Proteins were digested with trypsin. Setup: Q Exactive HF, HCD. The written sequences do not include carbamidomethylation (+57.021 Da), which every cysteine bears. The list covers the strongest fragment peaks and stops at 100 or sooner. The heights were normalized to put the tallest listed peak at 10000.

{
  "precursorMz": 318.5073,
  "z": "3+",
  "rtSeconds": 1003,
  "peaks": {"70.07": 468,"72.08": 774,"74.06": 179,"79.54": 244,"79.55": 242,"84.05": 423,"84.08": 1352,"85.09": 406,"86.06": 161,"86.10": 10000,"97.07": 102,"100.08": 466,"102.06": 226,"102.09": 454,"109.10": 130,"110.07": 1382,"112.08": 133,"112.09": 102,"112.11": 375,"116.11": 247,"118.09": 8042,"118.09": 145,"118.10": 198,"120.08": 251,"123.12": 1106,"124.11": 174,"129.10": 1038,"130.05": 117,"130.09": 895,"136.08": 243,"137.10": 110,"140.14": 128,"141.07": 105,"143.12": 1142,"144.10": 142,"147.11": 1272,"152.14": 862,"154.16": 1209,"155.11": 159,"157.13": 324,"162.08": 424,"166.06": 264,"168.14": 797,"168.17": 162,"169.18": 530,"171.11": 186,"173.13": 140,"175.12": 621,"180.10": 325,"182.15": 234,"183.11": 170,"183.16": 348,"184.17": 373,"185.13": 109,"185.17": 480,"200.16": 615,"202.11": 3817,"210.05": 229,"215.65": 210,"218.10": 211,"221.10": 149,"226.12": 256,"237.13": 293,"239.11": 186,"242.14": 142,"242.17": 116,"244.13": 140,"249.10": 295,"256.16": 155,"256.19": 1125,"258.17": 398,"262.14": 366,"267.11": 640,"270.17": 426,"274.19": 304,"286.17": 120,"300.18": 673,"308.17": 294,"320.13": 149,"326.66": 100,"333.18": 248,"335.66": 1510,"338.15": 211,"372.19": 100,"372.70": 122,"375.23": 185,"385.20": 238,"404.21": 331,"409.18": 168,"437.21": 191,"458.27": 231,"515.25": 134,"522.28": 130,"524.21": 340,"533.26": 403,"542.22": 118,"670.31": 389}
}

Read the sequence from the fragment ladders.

The neutral mass is 952.500 Da for the 3+ precursor at m/z 318.5073.

y ladder, starting at 19.018 for water plus a proton, read from the C-terminus:
y1 147.11: +128.09 = K
y2 262.14: +115.03 = D
y3 333.18: +71.04 = A
y4 404.21: +71.03 = A
y5 533.26: +129.05 = E
y6 670.31: +137.05 = H
MH+ minus the last y ion: 283.20 = a gap that this step does not resolve

What the steps support is <283.20>HEAADK; they leave the rest open.

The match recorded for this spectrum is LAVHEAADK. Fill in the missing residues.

283.20 Da is LAV, whose residues add up to 283.190.
The peptide's calculated mass is 952.498 Da.

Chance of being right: 0.99
Fragment annotation: 72.08 (imm(V)), 74.06 (y(1)++), 84.05 (imm(E-H2O)), 84.08 (imm(K-NH3)), 86.10 (imm(L/I)), 102.06 (imm(E)), 110.07 (imm(H)), 129.10 (y(1)-H2O), 130.09 (y(1)-NH3), 147.11 (y(1)), 157.13 (a(2)), 185.13 (b(2)), 244.13 (y(2)-H2O), 262.14 (y(2)), 308.17 (int. AVH), 320.13 (int. HEA-H2O), 326.66 (y(6)-H2O++), 333.18 (y(3)), 335.66 (y(6)++), 338.15 (int. HEA), 385.20 (y(7)++), 404.21 (y(4)), 409.18 (int. HEAA), 437.21 (int. AVHE), 515.25 (y(5)-H2O), 533.26 (y(5)), 670.31 (y(6))